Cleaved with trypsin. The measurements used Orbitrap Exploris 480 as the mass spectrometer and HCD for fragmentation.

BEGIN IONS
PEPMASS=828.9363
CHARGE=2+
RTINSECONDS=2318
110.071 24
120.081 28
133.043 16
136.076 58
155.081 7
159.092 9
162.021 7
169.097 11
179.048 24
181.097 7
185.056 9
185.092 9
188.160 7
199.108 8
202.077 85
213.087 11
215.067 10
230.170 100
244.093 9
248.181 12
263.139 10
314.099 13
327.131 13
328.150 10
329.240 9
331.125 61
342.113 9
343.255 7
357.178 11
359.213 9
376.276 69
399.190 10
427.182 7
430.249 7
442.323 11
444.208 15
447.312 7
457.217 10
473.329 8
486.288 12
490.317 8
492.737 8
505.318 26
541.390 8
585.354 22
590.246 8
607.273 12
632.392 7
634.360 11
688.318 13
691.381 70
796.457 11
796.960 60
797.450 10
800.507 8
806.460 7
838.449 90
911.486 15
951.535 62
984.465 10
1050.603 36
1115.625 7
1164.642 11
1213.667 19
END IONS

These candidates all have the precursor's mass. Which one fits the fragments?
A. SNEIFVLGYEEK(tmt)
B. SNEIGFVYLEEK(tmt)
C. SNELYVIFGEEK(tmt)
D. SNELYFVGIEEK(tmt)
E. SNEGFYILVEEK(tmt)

The answer is C.

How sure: near certain
Interpreted peaks: 120.081 [imm(F)] | 136.076 [imm(Y)] | 185.056 [b2-NH3] | 230.170 [intact tag] | 244.093 [int. NE] | 263.139 [int. YV] | 314.099 [b3-NH3] | 331.125 [b3] | 357.178 [int. NEL] | 376.276 [y1] | 427.182 [b4-NH3] | 444.208 [b4] | 505.318 [y2] | 590.246 [b5-NH3] | 607.273 [b5] | 634.360 [y3] | 691.381 [y4] | 838.449 [y5] | 951.535 [y6] | 1050.603 [y7] | 1213.667 [y8]